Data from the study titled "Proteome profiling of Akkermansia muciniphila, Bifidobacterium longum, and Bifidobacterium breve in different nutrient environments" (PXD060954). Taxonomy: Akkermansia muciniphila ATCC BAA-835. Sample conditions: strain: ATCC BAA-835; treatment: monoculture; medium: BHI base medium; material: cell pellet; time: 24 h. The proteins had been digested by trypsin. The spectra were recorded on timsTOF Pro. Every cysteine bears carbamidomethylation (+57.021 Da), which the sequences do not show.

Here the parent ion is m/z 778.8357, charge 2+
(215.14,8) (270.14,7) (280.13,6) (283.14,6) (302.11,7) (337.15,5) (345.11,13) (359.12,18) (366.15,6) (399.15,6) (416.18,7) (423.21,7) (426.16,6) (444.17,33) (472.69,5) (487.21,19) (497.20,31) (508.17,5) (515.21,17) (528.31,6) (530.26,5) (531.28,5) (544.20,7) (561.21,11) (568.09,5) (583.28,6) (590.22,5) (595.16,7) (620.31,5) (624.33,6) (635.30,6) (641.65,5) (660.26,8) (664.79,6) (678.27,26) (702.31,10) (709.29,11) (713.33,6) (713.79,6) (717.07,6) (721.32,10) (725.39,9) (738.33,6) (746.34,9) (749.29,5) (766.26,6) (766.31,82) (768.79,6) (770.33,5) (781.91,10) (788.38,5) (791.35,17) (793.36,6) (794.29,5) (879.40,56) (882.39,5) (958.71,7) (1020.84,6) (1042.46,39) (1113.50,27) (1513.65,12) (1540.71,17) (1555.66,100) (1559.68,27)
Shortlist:
- DGDGVAYLGNDGTM[Oxidation]R (prob. 80%)
- DGDGVAYLGDNGTM[Oxidation]R (prob. 20%)
Measured neutral mass: 1555.657 Da
Ion assignments, assuming the first:
(215.14,8)(?) (270.14,7)(?) (280.13,6)(?) (283.14,6)(?) (302.11,7)(?) (337.15,5)(?) (345.11,13)(b4) (359.12,18)(?) (366.15,6)(?) (399.15,6)(?) (416.18,7)(a5) (423.21,7)(y3) (426.16,6)(b5-H2O) (444.17,33)(b5) (472.69,5)(?) (487.21,19)(a6) (497.20,31)(b6-H2O) (508.17,5)(?) (515.21,17)(b6) (528.31,6)(?) (530.26,5)(?) (531.28,5)(?) (544.20,7)(?) (561.21,11)(?) (568.09,5)(?) (583.28,6)(?) (590.22,5)(?) (595.16,7)(?) (620.31,5)(?) (624.33,6)(?) (635.30,6)(y12 2+) (641.65,5)(?) (660.26,8)(b7-H2O) (664.79,6)(?) (678.27,26)(b7) (702.31,10)(y7-CH4SO) (709.29,11)(y6) (713.33,6)(?) (713.79,6)(?) (717.07,6)(?) (721.32,10)(y14 2+) (725.39,9)(?) (738.33,6)(?) (746.34,9)(?) (749.29,5)(y7-NH3) (766.26,6)(?) (766.31,82)(y7) (768.79,6)(?) (770.33,5)(parent-NH3 2+) (781.91,10)(?) (788.38,5)(?) (791.35,17)(b8) (793.36,6)(?) (794.29,5)(?) (879.40,56)(y8) (882.39,5)(?) (958.71,7)(?) (1020.84,6)(?) (1042.46,39)(y9) (1113.50,27)(y10) (1513.65,12)(?) (1540.71,17)(?) (1555.66,100)(?) (1559.68,27)(?)